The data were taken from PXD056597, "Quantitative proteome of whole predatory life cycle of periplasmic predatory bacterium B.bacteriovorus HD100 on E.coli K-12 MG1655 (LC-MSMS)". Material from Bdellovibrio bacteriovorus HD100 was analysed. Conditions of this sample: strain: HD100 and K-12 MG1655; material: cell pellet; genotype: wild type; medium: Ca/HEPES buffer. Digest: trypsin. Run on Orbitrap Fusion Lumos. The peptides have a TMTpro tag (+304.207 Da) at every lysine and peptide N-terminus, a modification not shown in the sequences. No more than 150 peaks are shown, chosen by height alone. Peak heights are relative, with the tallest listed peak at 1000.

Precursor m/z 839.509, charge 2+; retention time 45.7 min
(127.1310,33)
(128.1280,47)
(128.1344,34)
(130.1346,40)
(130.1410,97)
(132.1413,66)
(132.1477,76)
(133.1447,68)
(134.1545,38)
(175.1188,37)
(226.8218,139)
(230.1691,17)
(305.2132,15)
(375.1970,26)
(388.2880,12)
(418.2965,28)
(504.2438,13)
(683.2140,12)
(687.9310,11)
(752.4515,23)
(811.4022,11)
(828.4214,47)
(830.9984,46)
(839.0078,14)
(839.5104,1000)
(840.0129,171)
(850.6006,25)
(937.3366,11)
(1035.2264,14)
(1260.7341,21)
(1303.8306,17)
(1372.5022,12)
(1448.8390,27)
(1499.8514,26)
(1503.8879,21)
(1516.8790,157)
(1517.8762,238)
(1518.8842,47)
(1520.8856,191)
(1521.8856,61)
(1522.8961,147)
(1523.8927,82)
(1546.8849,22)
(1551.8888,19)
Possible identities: {"IKPQVEAER": "very high, 99%"}
Modifications: only the fixed ones | Theoretical neutral mass: 1677.0070 Da | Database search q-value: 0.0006 | Observed mass: 1677.003 Da
Annotation:
127.1310: tag reporter
128.1280: tag reporter
128.1344: tag reporter
130.1346: tag reporter
130.1410: tag reporter
132.1413: tag reporter
132.1477: tag reporter
133.1447: tag reporter
134.1545: tag reporter
175.1188: y1
305.2132: cleaved tag
375.1970: y3
418.2965: b1
504.2438: y4
687.9310: b7^2+
752.4515: b8^2+
811.4022: y7-17
828.4214: y7
830.9984: precursor-17^2+
839.5104: precursor^2+
840.0129: precursor^2+ iso1
850.6006: b2
1260.7341: y8
1303.8306: b6
1503.8879: b8